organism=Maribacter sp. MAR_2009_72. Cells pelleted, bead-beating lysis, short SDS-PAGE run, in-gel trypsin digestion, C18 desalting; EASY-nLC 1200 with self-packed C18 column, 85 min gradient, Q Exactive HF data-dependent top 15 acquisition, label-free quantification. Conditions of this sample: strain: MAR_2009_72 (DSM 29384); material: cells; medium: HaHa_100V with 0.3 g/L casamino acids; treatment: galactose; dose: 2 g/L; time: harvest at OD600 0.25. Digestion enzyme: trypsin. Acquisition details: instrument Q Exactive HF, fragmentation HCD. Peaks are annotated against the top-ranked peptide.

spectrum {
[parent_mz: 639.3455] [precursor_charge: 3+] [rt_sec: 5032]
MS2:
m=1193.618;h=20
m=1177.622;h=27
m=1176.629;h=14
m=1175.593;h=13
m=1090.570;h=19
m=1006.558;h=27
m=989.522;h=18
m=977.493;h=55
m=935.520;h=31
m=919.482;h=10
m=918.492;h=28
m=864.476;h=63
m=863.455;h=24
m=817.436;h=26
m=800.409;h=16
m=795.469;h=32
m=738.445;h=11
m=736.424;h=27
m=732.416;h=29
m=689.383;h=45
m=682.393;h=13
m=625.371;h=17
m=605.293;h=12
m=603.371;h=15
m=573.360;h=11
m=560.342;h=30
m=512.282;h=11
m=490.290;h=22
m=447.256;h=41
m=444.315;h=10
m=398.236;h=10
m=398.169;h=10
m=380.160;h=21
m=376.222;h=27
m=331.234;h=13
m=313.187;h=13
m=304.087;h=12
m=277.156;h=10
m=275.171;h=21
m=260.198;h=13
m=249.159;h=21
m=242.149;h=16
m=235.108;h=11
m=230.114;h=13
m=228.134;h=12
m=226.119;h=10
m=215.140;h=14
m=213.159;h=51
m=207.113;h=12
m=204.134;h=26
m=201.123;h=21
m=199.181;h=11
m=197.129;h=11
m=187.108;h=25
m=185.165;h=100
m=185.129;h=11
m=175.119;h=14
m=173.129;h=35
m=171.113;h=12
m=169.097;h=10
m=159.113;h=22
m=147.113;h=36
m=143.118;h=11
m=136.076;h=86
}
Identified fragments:
- Y immonium, 136.08
- internal IG-CO, 143.12
- y1, 147.11
- internal IG, 171.11
- internal IA, 185.13
- a2, 185.17
- y2-NH3, 187.11
- y2, 204.13
- internal FS-CO, 207.11
- b2, 213.16
- internal TQ, 230.11
- internal FS, 235.11
- internal YI-CO, 249.16
- y3, 275.17
- internal YI, 277.16
- y4, 376.22
- internal FSY-H2O, 380.16
- internal FSY, 398.17
- b4, 447.26
- y6, 560.34
- y7, 689.38
- y8-NH3, 800.41
- y8, 817.44
- y9, 918.49
- y10, 989.52
- y12-H2O, 1175.59
- y12, 1193.62
Call: LVFSYIGFATQEIATAGK (confidence 99%)
PTMs: none
Formula: C90H138N20O26
Matched intensity: 51%
Bonds covered: 12 of 17
Order not fixed by the main ion series: L1-V2, F3-S4, Y5-I6, G7-F8, I13-A14